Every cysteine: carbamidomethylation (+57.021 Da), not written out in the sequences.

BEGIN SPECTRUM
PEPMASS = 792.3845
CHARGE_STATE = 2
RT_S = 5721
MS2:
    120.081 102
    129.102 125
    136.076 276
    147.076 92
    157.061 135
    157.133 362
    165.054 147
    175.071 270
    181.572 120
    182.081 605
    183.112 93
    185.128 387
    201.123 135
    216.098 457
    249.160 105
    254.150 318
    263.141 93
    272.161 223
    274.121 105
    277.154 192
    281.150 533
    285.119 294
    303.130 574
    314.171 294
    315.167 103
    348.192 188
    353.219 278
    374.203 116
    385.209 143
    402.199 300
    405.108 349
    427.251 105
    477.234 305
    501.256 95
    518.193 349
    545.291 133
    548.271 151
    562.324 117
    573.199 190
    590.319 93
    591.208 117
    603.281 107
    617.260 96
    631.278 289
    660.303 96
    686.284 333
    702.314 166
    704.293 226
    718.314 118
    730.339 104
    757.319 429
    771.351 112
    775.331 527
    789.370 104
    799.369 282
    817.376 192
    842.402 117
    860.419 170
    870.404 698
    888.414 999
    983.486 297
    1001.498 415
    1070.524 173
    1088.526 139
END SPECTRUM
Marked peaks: 182.081 is y1; 281.150 is y2; 185.128 is b2; 272.161 is b3; 660.303 is b6; 775.331 is b7; 888.414 is b8; 1001.498 is b9; 1088.526 is b10; 263.141 is y2-H2O; 254.150 is b3-H2O; 353.219 is b4-H2O; 757.319 is b7-H2O; 870.404 is b8-H2O; 983.486 is b9-H2O; 1070.524 is b10-H2O; 157.133 is a2; 860.419 is a8; 147.076 is SS-CO internal; 157.061 is SS-H2O internal; 175.071 is SS internal; 183.112 is LS-H2O internal; 201.123 is LS internal; 216.098 is SQ internal; 285.119 is SSQ-H2O internal; 303.130 is SSQ internal; 315.167 is SQV internal; 402.199 is SSQV internal; 405.108 is CED internal; 518.193 is CEDL internal; 136.076 is imm(Y)
ID: ALSVCEDLISSQVY (confidence 99%)
Formula: C68H110N16O25S | Precursor error: -0.3 ppm | Cleavages seen: 9 of 13 | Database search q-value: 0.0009 | Taxon: Homo sapiens | Peptide ends: one end was not made by the enzyme | Stretches of unproven order: A1-L2, V4-E6, S11-Q12

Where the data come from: Biological source: Homo sapiens. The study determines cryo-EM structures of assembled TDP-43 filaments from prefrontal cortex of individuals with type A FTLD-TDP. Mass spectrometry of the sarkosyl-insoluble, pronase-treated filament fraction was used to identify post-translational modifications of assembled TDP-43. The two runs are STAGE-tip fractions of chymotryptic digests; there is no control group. Protease for the digest: chymotrypsin. Spectra were recorded on Orbitrap Eclipse using HCD fragmentation.